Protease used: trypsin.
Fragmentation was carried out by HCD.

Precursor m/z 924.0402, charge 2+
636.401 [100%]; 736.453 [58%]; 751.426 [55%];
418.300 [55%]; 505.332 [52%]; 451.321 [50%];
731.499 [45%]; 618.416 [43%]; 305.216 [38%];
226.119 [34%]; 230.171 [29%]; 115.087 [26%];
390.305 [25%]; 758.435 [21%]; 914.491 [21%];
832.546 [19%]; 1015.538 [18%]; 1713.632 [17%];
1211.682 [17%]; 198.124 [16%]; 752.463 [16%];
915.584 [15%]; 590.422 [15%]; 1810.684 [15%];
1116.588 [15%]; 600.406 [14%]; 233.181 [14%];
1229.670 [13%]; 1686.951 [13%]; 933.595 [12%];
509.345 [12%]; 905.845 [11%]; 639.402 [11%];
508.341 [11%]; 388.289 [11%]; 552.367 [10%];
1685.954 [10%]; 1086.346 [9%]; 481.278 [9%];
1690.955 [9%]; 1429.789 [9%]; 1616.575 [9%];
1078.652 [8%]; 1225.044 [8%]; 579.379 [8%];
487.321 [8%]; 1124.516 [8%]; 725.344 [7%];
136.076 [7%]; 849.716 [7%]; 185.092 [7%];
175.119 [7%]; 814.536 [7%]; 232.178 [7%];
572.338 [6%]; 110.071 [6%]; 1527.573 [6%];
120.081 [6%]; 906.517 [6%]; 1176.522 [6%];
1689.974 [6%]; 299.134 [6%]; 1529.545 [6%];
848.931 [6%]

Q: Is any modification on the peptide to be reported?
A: Yes (a TMTpro tag on the N-terminus, deamidation on N8 and a TMTpro tag on K11).

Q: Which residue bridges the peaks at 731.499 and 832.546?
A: The separation is 101.047, consistent with threonine (T) at residue mass 101.048.

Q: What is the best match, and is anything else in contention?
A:
* (tmtpro)-ISILTTYN(deam)GQK(tmtpro), 99%

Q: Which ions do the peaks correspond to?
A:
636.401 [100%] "y(3)"; 736.453 [58%] "none"; 751.426 [55%] "y(4)";
418.300 [55%] "b(1)"; 505.332 [52%] "b(2)"; 451.321 [50%] "y(1)";
731.499 [45%] "b(4)"; 618.416 [43%] "b(3)"; 305.216 [38%] "cleaved tag";
226.119 [34%] "none"; 230.171 [29%] "none"; 115.087 [26%] "none";
390.305 [25%] "a(1)"; 758.435 [21%] "none"; 914.491 [21%] "y(5)";
832.546 [19%] "b(5)"; 1015.538 [18%] "y(6)"; 1713.632 [17%] "none";
1211.682 [17%] "b(8)"; 198.124 [16%] "none"; 752.463 [16%] "none";
915.584 [15%] "b(6)-H2O"; 590.422 [15%] "a(3)"; 1810.684 [15%] "none";
1116.588 [15%] "y(7)"; 600.406 [14%] "b(3)-H2O"; 233.181 [14%] "none";
1229.670 [13%] "y(8)"; 1686.951 [13%] "none"; 933.595 [12%] "b(6)";
509.345 [12%] "none"; 905.845 [11%] "none"; 639.402 [11%] "none";
508.341 [11%] "none"; 388.289 [11%] "none"; 552.367 [10%] "none";
1685.954 [10%] "none"; 1086.346 [9%] "none"; 481.278 [9%] "none";
1690.955 [9%] "none"; 1429.789 [9%] "y(10)"; 1616.575 [9%] "none";
1078.652 [8%] "b(7)-H2O"; 1225.044 [8%] "none"; 579.379 [8%] "y(2)";
487.321 [8%] "b(2)-H2O"; 1124.516 [8%] "none"; 725.344 [7%] "none";
136.076 [7%] "immonium Y"; 849.716 [7%] "none"; 185.092 [7%] "none";
175.119 [7%] "none"; 814.536 [7%] "b(5)-H2O"; 232.178 [7%] "none";
572.338 [6%] "none"; 110.071 [6%] "none"; 1527.573 [6%] "none";
120.081 [6%] "none"; 906.517 [6%] "none"; 1176.522 [6%] "none";
1689.974 [6%] "none"; 299.134 [6%] "none"; 1529.545 [6%] "none";
848.931 [6%] "none"

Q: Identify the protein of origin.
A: RNA helicase aquarius (AQR, O60306), residues 1224 to 1234.

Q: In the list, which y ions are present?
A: y1, y2, y3, y4, y5, y6, y7, y8 and y10.

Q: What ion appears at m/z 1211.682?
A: At m/z 1211.682 the ion is b(8), which denotes the first 8 residues (ISILTTYN), charge 1+.